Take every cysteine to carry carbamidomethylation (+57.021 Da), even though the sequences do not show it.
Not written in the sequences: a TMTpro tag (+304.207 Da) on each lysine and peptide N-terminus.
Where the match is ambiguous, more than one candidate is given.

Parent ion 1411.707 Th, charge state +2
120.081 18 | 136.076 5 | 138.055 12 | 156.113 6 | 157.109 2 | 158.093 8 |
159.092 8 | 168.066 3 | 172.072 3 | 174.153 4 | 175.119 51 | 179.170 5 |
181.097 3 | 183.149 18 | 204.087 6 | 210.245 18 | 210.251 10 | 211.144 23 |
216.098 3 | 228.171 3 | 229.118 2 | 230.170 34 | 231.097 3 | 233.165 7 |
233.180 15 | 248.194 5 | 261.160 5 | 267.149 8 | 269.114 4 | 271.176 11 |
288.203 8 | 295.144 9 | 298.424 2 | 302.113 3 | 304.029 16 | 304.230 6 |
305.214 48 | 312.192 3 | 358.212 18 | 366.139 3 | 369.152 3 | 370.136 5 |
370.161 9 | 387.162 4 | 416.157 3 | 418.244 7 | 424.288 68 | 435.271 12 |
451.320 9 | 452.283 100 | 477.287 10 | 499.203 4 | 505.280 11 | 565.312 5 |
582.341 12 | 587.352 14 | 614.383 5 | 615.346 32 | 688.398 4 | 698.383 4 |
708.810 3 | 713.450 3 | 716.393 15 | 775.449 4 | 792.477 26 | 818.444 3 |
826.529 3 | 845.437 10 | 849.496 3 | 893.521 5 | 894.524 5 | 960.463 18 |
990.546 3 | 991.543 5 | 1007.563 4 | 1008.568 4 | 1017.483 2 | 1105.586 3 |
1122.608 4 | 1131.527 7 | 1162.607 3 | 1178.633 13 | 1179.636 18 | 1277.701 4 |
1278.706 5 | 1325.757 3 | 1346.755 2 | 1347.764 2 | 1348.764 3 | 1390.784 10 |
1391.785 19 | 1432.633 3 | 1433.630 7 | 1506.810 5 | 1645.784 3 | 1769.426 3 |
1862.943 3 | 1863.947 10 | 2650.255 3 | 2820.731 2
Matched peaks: 120.081 -> immonium F; 136.076 -> immonium Y; 157.109 -> y1-H2O; 158.093 -> y1-NH3; 159.092 -> immonium W; 172.072 -> internal-GN; 175.119 -> y1; 183.149 -> internal-PI-CO; 211.144 -> internal-PI; 216.098 -> internal-NT; 229.118 -> internal-DL; 231.097 -> internal-TE; 233.165 -> internal-IF-CO; 261.160 -> internal-IF; 267.149 -> internal-FF-CO; 271.176 -> y2-NH3; 288.203 -> y2; 295.144 -> internal-FF; 302.113 -> internal-WD; 305.214 -> cleaved tag; 312.192 -> internal-TPI; 358.212 -> internal-PIF; 387.162 -> internal-GNNT; 416.157 -> internal-NWD; 418.244 -> y3-NH3; 424.288 -> a1; 435.271 -> y3; 452.283 -> b1; 505.280 -> internal-PIFF; 565.312 -> y4-NH3; 582.341 -> y4; 587.352 -> a2; 615.346 -> b2; 688.398 -> a3; 698.383 -> b3-H2O; 716.393 -> b3; 775.449 -> y6-NH3; 792.477 -> y6; 845.437 -> b4; 893.521 -> y7; 960.463 -> b5; 990.546 -> y8-NH3; 1007.563 -> y8; 1008.568 -> y8 isotope; 1017.483 -> b6; 1131.527 -> b7; 1178.633 -> y10; 1179.636 -> y10 isotope; 1277.701 -> y11; 1278.706 -> y11 isotope; 1390.784 -> y12; 1432.633 -> b9; 1862.943 -> y16
Possible peptides:
1) FYTEDGNWDLVGNNTPIFFIR [99%]
Formula: C126[13C]7H189N29[15N]2O37
Calculated mass: 2821.4036 Da
Explained intensity: 70%
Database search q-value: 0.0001
Precursor neutral mass: 2821.399 Da

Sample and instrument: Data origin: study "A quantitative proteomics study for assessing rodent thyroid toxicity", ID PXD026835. The sample comes from Rattus norvegicus. Recorded for this sample: strain: Wistar (RjHan:WI), male; material: liver; fraction: 2. The digesting enzyme was trypsin. Measured on Q Exactive HF (HCD).